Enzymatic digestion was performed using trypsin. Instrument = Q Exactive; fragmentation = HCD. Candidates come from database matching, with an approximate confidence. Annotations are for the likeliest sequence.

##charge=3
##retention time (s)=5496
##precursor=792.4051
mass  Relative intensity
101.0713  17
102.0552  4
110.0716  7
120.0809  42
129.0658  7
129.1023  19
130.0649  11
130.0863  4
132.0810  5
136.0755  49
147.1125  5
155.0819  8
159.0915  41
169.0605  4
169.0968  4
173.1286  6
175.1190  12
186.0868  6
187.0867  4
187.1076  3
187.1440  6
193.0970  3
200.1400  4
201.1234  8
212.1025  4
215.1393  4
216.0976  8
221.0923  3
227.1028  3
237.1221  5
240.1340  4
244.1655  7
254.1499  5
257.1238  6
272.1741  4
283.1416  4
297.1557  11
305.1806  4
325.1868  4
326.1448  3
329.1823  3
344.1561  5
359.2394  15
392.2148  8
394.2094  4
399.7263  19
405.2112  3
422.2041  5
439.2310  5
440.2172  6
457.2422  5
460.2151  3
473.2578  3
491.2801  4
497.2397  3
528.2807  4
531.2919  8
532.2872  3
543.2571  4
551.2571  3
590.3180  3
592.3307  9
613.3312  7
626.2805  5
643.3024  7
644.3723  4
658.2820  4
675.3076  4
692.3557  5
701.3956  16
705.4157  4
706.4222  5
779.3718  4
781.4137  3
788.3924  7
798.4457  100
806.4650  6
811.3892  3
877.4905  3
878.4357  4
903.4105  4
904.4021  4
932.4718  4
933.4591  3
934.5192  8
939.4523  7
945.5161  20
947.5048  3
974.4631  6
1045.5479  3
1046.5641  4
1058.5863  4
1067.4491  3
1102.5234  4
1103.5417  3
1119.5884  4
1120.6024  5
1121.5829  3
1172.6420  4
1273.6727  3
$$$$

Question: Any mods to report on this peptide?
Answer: Negative.

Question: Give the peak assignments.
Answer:
* 798.45 = y8
* 136.08 = Y immonium
* 120.08 = F immonium
* 945.52 = y9
* 399.73 = y8²⁺
* 101.07 = a2
* 701.40 = y7
* 359.24 = y3
* 175.12 = y1
* 297.16 = int PAQ
* 531.29 = y5
* 216.10 = int QS
* 201.12 = int SL
* 155.08 = int PG
* 129.07 = b2
* 643.30 = b7
* 939.45 = b10
* 257.12 = b3
* 186.09 = int GQ
* 173.13 = int SL-CO
* 440.22 = b5-NH3
* 457.24 = b5
* 344.16 = b4
* 626.28 = b7-NH3
* 439.23 = b5-H2O
* 169.10 = int PA
* 325.19 = int PGLG
* 528.28 = b6
* 1172.64 = y11
* 675.31 = int PAQYTN
* 1102.52 = b11
* 644.37 = y6
* 1058.59 = y10
* 781.41 = y8-NH3
* 460.22 = int PAQY
* 326.14 = b4-H2O
* 329.18 = int QSL
* 811.39 = b9
* 473.26 = y9²⁺

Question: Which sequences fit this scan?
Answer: AGQSLADPAQYTNLFPGLGDALR [very high]

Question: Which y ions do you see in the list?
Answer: y1, y3, y5, y6, y7, y8, y9, y10 and y11.